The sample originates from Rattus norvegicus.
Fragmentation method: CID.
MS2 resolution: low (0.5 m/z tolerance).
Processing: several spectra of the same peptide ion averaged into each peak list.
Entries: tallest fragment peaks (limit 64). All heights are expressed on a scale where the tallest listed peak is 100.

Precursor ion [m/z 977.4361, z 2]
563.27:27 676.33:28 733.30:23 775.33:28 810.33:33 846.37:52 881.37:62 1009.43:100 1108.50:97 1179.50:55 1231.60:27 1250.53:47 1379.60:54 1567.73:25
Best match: LLC(cam)GMEAAVQASC(cam)MQER (confidence 99%)
Modified residues: carbamidomethylation on C3 and carbamidomethylation on C13
Elemental formula: C77H132N24O27S4
Calculated monoisotopic mass: 1952.8577 Da
Bond coverage: 10 of 16
Protein match: Syntaphilin (Snph, B5DF41)
Peak labels:
m/z 563.27: y(4)
m/z 810.33: y(6)
m/z 881.37: y(7)
m/z 1009.43: y(8)
m/z 1108.50: y(9)
m/z 1179.50: y(10)
m/z 1250.53: y(11)
m/z 1379.60: y(12)
m/z 1567.73: y(14)
m/z 775.33: b(7)
m/z 846.37: b(8)
m/z 1231.60: b(12)
m/z 676.33: a(6)